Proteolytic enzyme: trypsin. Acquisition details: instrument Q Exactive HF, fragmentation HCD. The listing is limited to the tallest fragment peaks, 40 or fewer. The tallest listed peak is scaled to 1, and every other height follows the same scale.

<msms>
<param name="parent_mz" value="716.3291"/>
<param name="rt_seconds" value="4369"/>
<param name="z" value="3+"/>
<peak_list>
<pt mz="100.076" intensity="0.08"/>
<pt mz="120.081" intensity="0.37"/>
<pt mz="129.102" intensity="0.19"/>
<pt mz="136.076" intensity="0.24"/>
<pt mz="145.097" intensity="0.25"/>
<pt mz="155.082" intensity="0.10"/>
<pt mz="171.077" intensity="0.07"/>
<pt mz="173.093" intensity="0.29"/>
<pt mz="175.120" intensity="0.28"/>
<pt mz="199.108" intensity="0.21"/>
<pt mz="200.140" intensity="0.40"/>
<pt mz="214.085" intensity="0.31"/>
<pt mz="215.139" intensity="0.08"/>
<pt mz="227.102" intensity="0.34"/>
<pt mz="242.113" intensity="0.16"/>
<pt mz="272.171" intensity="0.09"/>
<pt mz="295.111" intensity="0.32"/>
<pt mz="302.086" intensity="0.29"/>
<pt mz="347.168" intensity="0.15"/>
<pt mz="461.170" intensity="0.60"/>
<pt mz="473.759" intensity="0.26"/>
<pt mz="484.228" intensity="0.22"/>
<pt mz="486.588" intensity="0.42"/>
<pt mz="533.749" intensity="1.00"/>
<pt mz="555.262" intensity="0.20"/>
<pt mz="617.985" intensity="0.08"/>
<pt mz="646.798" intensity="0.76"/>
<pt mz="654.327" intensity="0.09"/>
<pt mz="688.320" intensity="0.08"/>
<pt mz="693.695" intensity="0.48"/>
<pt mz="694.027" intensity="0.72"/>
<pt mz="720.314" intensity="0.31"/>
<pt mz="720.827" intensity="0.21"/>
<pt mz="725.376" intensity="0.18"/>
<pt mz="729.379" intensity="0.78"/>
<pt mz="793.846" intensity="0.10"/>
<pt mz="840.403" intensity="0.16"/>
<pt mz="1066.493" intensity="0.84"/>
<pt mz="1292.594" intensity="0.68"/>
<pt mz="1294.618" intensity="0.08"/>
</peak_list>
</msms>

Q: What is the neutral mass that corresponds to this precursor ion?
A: Taking the proton mass 1.00728 off the m/z and then multiplying by 3 gives 2145.965 Da.

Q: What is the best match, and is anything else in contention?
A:
- ATSTSLFM(+15.99)PEPEDAVAHGDR (99%)

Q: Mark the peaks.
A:
m/z 175.120: y1
m/z 347.168: y3
m/z 484.228: y4
m/z 555.262: y5
m/z 654.327: y6
m/z 725.376: y7
m/z 840.403: y8
m/z 1066.493: y10
m/z 533.749: y10^2
m/z 1292.594: y12
m/z 646.798: y12^2
m/z 720.314: y13^2
m/z 793.846: y14^2
m/z 173.093: b2
m/z 688.320: y13-64^2
m/z 155.082: b2-18
m/z 242.113: b3-18
m/z 145.097: a2
m/z 199.108: internal PE-28
m/z 227.102: internal PE
m/z 295.111: internal FM(+15.99)
m/z 120.081: immonium F

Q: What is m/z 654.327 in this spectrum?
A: m/z: 654.327 | Ion: y6 | Description: the last 6 residues (VAHGDR), charge 1+

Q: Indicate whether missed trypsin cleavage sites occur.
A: No missed cleavages.

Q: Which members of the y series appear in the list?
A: y1, y3, y4, y5, y6, y7, y8, y10, y12, y13 and y14.